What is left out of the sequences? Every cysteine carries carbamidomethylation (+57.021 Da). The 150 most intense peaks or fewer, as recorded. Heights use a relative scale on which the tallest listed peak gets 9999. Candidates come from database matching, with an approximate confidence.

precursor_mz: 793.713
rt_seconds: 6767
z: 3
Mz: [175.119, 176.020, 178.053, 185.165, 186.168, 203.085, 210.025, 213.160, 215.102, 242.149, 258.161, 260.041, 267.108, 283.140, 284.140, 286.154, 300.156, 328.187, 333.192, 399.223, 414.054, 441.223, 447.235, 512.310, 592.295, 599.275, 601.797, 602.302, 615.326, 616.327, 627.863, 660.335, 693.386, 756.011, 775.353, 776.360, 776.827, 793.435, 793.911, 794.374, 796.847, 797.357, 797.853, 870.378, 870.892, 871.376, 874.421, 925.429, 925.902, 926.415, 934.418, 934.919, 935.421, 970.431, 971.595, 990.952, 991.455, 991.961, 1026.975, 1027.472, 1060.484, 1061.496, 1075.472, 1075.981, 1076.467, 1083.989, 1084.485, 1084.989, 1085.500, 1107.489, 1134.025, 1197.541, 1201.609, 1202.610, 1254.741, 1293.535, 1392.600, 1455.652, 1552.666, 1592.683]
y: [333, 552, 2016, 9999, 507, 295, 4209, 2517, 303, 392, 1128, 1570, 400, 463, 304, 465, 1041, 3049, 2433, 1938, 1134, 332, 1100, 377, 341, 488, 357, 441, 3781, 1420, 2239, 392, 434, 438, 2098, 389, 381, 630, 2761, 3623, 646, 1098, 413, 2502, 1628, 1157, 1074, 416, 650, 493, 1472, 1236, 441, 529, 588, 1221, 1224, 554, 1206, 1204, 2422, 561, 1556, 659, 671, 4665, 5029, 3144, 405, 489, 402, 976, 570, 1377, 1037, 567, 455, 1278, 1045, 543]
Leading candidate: LVDALQFHEEHGEVCPANWK - very strong
Intensity explained: 62%
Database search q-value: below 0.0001
Source protein: Thioredoxin peroxidase (PA3529, Q9HY81)
Location: 157-176
Protein's organism: Pseudomonas aeruginosa
Residues whose order the peaks leave open: G12-E13, P16-A17, W19-K20
Marked peaks: 185.165 a2, 1084.485 y18^2 isotope, 1083.989 y18^2, 615.326 y5, 1084.989 y18^2 2nd isotope, 328.187 b3, 213.160 b2, 870.378 y14^2, 333.192 y2, 1060.484 y9, 775.353 y6, 399.223 b4, 1075.472 y18-17^2, 934.418 y15^2, 616.327 y5 isotope, 1455.652 y12, 934.919 y15^2 isotope, 991.455 y16^2 isotope, 990.952 y16^2, 447.235 y3, 874.421 y7, 300.156 int DAL, 1197.541 y10, 1075.981 y18-17^2 isotope, 925.902 y15-17^2, 796.847 y13^2, 1061.496 y9 isotope, 991.961 y16^2 2nd isotope, 1592.683 y13, 186.168 a2 isotope, 599.275 y10^2, 283.140 int PAN, 935.421 y15^2 2nd isotope, 756.011 y19^3, 1085.500 y18^2 3rd isotope, 267.108 int HE, 242.149 int LQ, 776.360 y6 isotope, 512.310 b5, 215.102 int VD

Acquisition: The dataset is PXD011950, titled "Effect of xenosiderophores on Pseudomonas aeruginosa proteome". The specimen is from Pseudomonas aeruginosa PAO1. Sample conditions: strain: PAO1; material: cell lysate; medium: iron-starvation medium. Proteins were digested with trypsin. What were the spectra measured on? Q Exactive.